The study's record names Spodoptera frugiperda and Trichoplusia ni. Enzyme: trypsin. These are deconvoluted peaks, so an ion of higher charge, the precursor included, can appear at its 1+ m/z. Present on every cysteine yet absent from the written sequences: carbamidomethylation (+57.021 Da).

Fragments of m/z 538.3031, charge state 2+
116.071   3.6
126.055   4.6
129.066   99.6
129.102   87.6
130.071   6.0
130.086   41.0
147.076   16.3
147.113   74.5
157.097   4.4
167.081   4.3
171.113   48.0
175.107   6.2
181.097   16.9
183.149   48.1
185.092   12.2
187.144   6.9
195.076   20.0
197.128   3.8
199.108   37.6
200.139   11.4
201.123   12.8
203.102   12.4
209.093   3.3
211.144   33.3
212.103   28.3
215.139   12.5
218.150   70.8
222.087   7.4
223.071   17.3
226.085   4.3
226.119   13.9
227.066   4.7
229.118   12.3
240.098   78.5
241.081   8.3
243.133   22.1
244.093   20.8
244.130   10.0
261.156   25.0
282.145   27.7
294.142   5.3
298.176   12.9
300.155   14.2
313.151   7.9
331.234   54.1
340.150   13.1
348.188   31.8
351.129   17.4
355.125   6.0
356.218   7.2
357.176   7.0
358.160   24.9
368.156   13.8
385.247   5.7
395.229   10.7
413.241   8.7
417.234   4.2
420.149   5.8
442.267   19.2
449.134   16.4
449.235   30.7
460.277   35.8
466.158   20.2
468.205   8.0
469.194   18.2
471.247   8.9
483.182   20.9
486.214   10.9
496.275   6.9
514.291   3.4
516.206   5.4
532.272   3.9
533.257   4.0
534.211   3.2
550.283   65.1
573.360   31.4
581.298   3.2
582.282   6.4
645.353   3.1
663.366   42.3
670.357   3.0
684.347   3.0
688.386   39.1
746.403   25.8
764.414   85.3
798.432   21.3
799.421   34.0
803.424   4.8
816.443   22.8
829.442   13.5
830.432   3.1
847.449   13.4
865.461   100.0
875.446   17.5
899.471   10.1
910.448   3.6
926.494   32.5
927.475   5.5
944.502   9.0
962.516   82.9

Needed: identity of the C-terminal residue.
Lysine (K).

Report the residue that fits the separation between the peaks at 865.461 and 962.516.
The observed gap, 97.055, agrees with the residue mass of proline (P), 97.053.

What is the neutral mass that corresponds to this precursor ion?
It is 1074.592 Da, since (m/z − 1.00728) × 2 gives that value.

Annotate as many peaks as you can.
865.461 → y_8+
129.102 → y_1-H2O+
764.414 → y_7+
962.516 → y_9+
147.113 → y_1+
550.283 → y_5+
183.149 → a_2+
663.366 → y_6+
130.086 → y_1-NH3+
211.144 → b_2+
348.188 → y_3+
449.235 → y_4+
282.145 → internal PTT-H2O
746.403 → y_7-H2O+
261.156 → y_2+
300.155 → internal PTT
847.449 → y_8-H2O+
395.229 → b_4-H2O+
244.130 → y_2-NH3+
944.502 → y_9-H2O+
413.241 → b_4+
385.247 → a_4+
417.234 → internal TTLT
533.257 → y_5-NH3+
532.272 → y_5-H2O+
645.353 → y_6-H2O+

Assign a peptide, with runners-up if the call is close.
LPTTLTTSNK
Est. probability: 99%
Alternative assignments: none found

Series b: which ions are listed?
b2 and b4.

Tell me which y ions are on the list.
y1, y2, y3, y4, y5, y6, y7, y8 and y9.